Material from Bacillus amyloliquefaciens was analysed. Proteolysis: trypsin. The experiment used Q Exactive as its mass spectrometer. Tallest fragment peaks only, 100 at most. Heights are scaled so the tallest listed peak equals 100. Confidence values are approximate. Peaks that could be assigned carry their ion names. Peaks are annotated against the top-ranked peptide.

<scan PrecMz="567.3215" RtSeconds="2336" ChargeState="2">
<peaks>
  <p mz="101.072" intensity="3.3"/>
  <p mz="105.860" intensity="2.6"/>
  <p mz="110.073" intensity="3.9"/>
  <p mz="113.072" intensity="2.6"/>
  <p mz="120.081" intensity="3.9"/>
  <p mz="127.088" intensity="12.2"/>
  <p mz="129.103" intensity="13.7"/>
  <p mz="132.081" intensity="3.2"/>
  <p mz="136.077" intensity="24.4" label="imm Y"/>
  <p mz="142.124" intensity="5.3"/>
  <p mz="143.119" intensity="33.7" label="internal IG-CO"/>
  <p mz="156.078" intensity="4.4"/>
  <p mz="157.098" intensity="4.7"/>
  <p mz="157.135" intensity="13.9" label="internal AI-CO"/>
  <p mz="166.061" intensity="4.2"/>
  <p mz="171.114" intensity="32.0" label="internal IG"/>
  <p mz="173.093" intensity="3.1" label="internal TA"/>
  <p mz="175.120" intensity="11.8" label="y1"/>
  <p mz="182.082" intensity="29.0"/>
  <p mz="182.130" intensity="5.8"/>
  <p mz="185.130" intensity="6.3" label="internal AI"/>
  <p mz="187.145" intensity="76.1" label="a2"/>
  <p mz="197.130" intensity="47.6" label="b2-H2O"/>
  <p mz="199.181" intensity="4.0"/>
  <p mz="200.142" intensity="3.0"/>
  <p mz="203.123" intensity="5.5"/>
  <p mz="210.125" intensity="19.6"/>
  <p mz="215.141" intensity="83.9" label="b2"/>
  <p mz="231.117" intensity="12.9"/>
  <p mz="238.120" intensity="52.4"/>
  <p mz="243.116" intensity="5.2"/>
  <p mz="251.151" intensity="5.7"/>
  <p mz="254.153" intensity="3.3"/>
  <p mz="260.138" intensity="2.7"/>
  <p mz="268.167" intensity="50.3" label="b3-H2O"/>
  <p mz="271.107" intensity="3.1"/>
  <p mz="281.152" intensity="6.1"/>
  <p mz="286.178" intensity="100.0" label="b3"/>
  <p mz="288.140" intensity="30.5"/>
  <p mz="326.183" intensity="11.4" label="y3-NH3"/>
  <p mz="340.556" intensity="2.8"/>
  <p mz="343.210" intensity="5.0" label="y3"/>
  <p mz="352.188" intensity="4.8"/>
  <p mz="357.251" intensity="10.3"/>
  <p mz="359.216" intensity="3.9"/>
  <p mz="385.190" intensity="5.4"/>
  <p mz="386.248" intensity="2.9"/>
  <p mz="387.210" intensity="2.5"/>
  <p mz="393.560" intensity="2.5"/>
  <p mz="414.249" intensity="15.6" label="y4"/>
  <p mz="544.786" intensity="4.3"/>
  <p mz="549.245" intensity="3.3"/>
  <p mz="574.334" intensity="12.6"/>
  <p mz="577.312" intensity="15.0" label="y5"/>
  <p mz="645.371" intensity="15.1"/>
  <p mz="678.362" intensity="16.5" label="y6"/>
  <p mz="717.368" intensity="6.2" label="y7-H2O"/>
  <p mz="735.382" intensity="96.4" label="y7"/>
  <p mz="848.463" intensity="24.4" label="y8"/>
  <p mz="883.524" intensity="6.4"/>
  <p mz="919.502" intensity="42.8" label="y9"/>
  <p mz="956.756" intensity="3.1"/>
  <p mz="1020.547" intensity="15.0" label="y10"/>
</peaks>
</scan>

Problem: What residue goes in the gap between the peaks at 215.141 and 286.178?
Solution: Here the gap is 71.037, a match for alanine (A) with its residue mass of 71.037.

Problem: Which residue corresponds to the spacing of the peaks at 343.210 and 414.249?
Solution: The gap equals 71.039 and corresponds to alanine (A), which has a residue mass of 71.037.

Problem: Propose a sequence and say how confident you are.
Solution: ITAIGTYAPAR, probability 99%

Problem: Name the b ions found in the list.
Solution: b2 and b3.

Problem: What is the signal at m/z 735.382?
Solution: The peak at m/z 735.382 is assigned to y7, which represents the last 7 residues (GTYAPAR), charge 1+.

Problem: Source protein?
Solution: Beta-ketoacyl-[acyl-carrier-protein] synthase III (fabH, A0AAP7NB96), residues 6 to 16 (shared; other genes: 1).

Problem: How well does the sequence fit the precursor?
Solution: Theory gives m/z 567.3193; the error is then +3.9 ppm.